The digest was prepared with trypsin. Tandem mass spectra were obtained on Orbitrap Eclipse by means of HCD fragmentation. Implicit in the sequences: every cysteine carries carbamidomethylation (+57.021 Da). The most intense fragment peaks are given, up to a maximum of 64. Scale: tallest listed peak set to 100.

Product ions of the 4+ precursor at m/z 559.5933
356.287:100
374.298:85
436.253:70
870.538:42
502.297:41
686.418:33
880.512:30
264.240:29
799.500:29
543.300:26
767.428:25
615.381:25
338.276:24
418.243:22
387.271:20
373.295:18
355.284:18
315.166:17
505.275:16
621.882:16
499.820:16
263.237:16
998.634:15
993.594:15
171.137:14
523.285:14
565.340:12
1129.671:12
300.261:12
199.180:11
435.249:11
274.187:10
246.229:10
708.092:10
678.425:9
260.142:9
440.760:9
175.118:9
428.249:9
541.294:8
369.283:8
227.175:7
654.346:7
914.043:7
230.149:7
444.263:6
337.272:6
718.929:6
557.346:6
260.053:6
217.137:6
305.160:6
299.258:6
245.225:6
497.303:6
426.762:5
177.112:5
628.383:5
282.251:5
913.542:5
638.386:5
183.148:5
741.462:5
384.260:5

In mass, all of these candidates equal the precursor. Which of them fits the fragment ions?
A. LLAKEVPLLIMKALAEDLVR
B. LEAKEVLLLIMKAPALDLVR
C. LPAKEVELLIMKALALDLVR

Selected: C, LPAKEVELLIMKALALDLVR. Tally of matched b and y ions: 7 for A, 7 for B and 23 for C.

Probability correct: 0.99
Fragment annotation: 175.12 is y1, 274.19 is y2, 387.27 is y3, 502.30 is y4, 615.38 is y5, 686.42 is y6, 799.50 is y7, 870.54 is y8, 998.63 is y9, 499.82 is y9(2+), 1129.67 is y10, 565.34 is y10(2+), 621.88 is y11(2+), 678.43 is y12(2+), 913.54 is y16(2+), 708.09 is y19(3+), 638.39 is b6, 767.43 is b7, 880.51 is b8, 440.76 is b8(2+), 993.59 is b9, 497.30 is b9(2+), 718.93 is b13(2+), 183.15 is a2, 384.26 is int KALA, 428.25 is int AKEV, 444.26 is int IMKA, 654.35 is int PAKEVE, 914.04 is y16(2+) M+1